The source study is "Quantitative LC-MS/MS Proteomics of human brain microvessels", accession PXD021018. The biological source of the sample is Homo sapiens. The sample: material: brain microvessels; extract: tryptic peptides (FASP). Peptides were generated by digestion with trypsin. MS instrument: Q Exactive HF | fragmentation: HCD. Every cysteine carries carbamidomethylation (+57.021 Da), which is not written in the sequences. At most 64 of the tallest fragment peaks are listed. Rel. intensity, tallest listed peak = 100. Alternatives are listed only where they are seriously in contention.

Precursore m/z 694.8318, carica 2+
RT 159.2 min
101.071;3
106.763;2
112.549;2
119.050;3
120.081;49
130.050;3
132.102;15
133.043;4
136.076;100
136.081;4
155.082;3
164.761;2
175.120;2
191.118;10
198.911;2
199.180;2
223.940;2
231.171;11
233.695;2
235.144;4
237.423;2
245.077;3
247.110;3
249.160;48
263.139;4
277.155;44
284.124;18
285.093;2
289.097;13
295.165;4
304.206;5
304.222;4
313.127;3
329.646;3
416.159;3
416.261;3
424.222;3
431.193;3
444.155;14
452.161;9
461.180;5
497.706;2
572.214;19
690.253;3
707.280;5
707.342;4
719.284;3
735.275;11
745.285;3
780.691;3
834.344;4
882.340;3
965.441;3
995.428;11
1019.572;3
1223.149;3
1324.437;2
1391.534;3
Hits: {"YLFPGECQYVL": 0.99}
Monoisotopic mass: 1387.6482 Da; Intensity explained: 77%; Protein: von Willebrand factor (VWF, P04275); Residues: 883-893
Peak assignments: 101.071: imm(Q), 120.081: imm(F), 132.102: y1, 133.043: imm(C(cam)), 136.076: imm(Y), 155.082: internal PG, 231.171: y2, 235.144: internal YV-CO, 249.160: a2, 263.139: internal YV, 277.155: b2, 284.124: internal PGE, 289.097: internal CQ, 424.222: b3, 431.193: internal FPGE, 444.155: internal PGEC, 452.161: internal CQY, 572.214: internal PGECQ, 707.342: b6, 735.275: internal PGECQY, 965.441: y8, 995.428: b8